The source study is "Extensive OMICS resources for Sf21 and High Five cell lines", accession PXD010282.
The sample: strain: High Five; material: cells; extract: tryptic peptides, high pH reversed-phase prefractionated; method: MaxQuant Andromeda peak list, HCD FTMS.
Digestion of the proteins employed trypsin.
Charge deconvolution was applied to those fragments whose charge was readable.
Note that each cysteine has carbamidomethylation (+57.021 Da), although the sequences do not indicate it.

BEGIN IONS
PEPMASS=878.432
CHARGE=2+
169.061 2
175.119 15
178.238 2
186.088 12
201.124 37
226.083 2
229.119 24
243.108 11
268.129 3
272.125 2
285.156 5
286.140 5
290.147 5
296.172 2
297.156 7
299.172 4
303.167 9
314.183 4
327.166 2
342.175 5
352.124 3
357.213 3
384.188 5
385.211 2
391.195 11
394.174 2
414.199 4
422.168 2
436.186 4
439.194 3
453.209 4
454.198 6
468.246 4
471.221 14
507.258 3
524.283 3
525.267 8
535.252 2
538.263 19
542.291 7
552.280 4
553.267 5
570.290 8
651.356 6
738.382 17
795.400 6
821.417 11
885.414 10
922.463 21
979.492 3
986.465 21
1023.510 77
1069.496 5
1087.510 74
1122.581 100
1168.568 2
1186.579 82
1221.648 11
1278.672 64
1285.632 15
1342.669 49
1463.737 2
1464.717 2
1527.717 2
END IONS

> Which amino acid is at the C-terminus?
R, arginine.

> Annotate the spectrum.
175.119 = y1, 290.147 = y2, 391.195 = y3, 538.263 = y4, 738.382 = y6, 885.414 = y7, 986.465 = y8, 1087.510 = y9, 1186.579 = y10, 1342.669 = y12, 229.119 = b2, 286.140 = b3, 414.199 = b4, 471.221 = b5, 570.290 = b6, 821.417 = y7-CH4SO, 922.463 = y8-CH4SO, 1023.510 = y9-CH4SO, 1069.496 = y9-H2O, 535.252 = y9-H2O++, 1122.581 = y10-CH4SO, 1168.568 = y10-H2O, 1221.648 = y11-CH4SO, 1278.672 = y12-CH4SO, 268.129 = b3-H2O, 453.209 = b5-H2O, 454.198 = b5-NH3, 552.280 = b6-H2O, 553.267 = b6-NH3, 201.124 = a2, 542.291 = a6, 186.088 = GQ internal, 243.108 = GQG internal, 285.156 = QGV internal, 299.172 = LGQ internal, 342.175 = GQGV internal, 357.213 = GVVT internal

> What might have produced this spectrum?
1) DLGQGVVTTM(ox)SLFTDR	0.99